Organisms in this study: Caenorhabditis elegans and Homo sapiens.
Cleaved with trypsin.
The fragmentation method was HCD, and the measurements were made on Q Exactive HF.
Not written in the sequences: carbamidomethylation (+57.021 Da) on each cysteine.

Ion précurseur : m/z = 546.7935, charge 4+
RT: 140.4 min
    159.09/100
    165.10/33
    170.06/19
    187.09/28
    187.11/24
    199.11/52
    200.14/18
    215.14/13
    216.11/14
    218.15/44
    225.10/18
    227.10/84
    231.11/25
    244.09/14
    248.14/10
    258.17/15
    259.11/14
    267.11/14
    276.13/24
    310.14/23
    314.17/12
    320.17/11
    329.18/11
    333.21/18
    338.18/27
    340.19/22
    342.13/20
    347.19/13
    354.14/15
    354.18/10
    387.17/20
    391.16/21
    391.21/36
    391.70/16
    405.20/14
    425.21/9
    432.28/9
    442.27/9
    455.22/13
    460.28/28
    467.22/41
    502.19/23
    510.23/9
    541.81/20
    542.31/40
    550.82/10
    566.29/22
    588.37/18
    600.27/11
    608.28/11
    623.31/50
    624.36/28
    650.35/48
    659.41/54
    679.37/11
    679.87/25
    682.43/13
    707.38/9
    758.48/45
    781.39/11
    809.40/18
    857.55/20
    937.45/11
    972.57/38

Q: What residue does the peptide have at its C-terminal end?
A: Lysine, i.e. K.

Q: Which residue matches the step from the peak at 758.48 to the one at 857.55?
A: Observed difference: 99.07. Matching residue: valine (V). Residue mass: 99.07.

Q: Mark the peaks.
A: 218.15: y_2 +AK; 347.19: y_3 +E; 460.28: y_4 +L; 588.37: y_5 +K; 659.41: y_6 +A; 758.48: y_7 +V; 857.55: y_8 +V; 972.57: y_9 +D; 550.82: y_10²⁺ +Q; 624.36: y_11²⁺ +F; 338.18: b_3 +LSH; 467.22: b_4 +E; 566.29: b_5 +V; 623.31: b_6 +G; 809.40: b_7 +W; 405.20: b_7²⁺; 937.45: b_8 +Q; 200.14: y_2-H2O; 329.18: y_3-H2O; 442.27: y_4-H2O; 541.81: y_10-H2O²⁺; 542.31: y_10-NH3²⁺; 679.37: y_12-H2O²⁺; 679.87: y_12-NH3²⁺; 320.17: b_3-H2O; 225.10: int SH; 244.09: int QD; 248.14: int QF-CO; 267.11: int HE; 276.13: int QF; 314.17: int DVV; 354.14: int SHE; 391.16: int FQD; 159.09: imm(W)

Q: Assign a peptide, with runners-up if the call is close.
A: LSHEVGWQFQDVVAKLEAK
Assignment confidence: 0.99